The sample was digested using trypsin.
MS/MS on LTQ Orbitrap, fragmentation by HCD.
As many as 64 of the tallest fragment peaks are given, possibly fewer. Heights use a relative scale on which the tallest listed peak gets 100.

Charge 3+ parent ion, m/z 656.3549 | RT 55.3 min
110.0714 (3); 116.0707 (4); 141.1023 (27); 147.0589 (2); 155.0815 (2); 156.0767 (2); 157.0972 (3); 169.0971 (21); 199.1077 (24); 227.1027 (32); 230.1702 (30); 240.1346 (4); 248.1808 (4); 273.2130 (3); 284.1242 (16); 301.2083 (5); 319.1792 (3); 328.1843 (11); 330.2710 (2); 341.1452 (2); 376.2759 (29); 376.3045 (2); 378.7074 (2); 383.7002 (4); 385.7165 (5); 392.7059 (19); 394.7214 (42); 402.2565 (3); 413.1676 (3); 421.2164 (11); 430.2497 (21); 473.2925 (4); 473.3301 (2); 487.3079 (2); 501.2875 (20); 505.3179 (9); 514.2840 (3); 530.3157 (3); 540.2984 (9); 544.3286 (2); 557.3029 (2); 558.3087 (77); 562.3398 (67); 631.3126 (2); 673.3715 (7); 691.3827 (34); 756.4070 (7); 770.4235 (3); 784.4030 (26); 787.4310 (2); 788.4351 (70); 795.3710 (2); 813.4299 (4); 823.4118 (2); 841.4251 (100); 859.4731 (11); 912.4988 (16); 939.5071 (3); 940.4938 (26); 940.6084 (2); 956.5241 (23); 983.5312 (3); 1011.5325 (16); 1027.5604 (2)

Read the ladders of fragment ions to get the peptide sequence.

For precursor m/z 656.3549 and charge 3+: neutral mass 1966.043 Da.

y series read C-terminus first; origin at water plus a proton (19.018):
y1 376.2759: +357.2581 = K(+229.16)
y2 505.3179: +129.0420 = E
y3 562.3398: +57.0219 = G
y4 691.3827: +129.0429 = E
y5 788.4351: +97.0524 = P
y6 859.4731: +71.0380 = A
y7 956.5241: +97.0510 = P
y8 1027.5604: +71.0363 = A
From: last y ion; to: whole peptide (MH+); difference: 939.49 = a gap, not read here

b ions read from the N-terminal end; the starting point is a proton (1.007):
b1 301.2083: +300.2010 = A with the terminal +229.16
b2 430.2497: +129.0414 = E
b3 501.2875: +71.0378 = A
b4 558.3087: +57.0212 = G
b6 784.4030: +226.0943 = a gap that may be E + P (this step gives no order)
b7 841.4251: +57.0221 = G
b8 940.4938: +99.0687 = V
b9 1011.5325: +71.0387 = A

That gives (tmt)-AEAG[gap 226.0943]GVAPAPEGEK(tmt); these steps do not settle the rest.

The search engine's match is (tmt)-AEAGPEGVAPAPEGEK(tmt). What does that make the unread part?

- PE: calculated 226.095, observed 226.0943
Whole peptide: calculated 1966.041 Da, measured 1966.043.

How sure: 99%
Fragment annotation:
int. AP-CO: 141.1023
int. GP: 155.0815
int. GV: 157.0972
int. AP: 169.0971
int. PE-CO: 199.1077
int. PE: 227.1027
intact tag: 230.1702
int. APA: 240.1346
a1: 273.2130
int. GPE: 284.1242
b1: 301.2083
int. GPEG: 341.1452
y1: 376.2759
y5-H2O++: 385.7165
y5++: 394.7214
a2: 402.2565
int. PEGE: 413.1676
b2: 430.2497
a3: 473.2925
y2-H2O: 487.3079
b3: 501.2875
y2: 505.3179
y8++: 514.2840
a4: 530.3157
b4-H2O: 540.2984
y3-H2O: 544.3286
b4: 558.3087
y3: 562.3398
y4-H2O: 673.3715
y4: 691.3827
a6: 756.4070
y5-H2O: 770.4235
b6: 784.4030
y5: 788.4351
a7: 813.4299
b7-H2O: 823.4118
b7: 841.4251
y6: 859.4731
a8: 912.4988
y7-NH3: 939.5071
b8: 940.4938
y7: 956.5241
a9: 983.5312
b9: 1011.5325
y8: 1027.5604